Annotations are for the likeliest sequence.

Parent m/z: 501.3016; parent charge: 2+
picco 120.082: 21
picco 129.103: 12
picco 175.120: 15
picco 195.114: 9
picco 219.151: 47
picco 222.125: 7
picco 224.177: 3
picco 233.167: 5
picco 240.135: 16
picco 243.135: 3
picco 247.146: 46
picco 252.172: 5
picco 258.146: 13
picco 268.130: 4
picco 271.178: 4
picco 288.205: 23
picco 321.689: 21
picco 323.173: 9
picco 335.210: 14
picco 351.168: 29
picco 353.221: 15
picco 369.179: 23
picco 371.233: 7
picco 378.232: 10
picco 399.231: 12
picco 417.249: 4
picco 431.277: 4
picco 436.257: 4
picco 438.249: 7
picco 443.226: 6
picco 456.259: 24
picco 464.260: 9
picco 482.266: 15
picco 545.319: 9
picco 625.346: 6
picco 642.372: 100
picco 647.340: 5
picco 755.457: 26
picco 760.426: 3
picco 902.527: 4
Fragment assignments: 175.12 = y1; 431.28 = y3; 545.32 = y4; 642.37 = y5; 321.69 = y5++; 755.46 = y6; 378.23 = y6++; 902.53 = y7; 247.15 = b2; 625.35 = y5-NH3; 219.15 = a2; 120.08 = immonium F
Putative peptide: VFLPNKQR
Conf.: confident
Mods: none | Chemical formula: C46H76N14O11 | Calculated monoisotopic mass: 1000.5818 Da | Mass error: +6.8 ppm | Bonds covered: 6 of 7

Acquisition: The sample was sourced from Homo sapiens. The protease used was trypsin. Which fragmentation method? HCD.